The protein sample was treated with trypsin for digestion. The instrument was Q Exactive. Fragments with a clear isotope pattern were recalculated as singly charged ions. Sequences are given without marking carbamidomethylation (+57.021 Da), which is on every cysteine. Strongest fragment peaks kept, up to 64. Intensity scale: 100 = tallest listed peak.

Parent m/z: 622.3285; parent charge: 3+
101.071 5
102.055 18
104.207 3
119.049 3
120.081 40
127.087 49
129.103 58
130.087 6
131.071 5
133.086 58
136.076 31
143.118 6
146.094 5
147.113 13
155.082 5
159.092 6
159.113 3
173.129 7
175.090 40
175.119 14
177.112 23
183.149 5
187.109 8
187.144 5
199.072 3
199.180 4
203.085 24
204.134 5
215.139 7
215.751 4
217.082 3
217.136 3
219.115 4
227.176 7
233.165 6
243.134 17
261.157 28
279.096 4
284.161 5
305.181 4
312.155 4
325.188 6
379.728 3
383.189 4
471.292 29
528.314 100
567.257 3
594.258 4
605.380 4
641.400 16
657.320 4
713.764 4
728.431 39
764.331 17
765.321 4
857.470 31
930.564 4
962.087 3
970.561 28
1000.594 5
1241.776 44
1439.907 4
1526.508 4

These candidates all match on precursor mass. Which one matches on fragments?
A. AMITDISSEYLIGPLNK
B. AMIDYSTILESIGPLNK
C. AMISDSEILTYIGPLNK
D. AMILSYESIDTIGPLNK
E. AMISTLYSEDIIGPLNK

B = AMIDYSTILESIGPLNK.

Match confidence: 0.99
Peak labels:
528.314 → y_5
129.103 → y_1-H2O
127.087 → internal GP-CO
175.090 → a_2
728.431 → y_7
857.470 → y_8
136.076 → Imm-Y
471.292 → y_4
261.157 → y_2
970.561 → y_9
203.085 → b_2
102.055 → Imm-E
243.134 → internal LE
764.331 → b_7-H2O
641.400 → y_6
147.113 → y_1
215.139 → internal TI
227.176 → internal IL
325.188 → internal PLN
130.087 → y_1-NH3
187.144 → internal TI-CO
155.082 → internal GP
594.258 → b_5
279.096 → internal DY
199.180 → internal IL-CO
217.082 → internal ES
199.072 → internal ES-H2O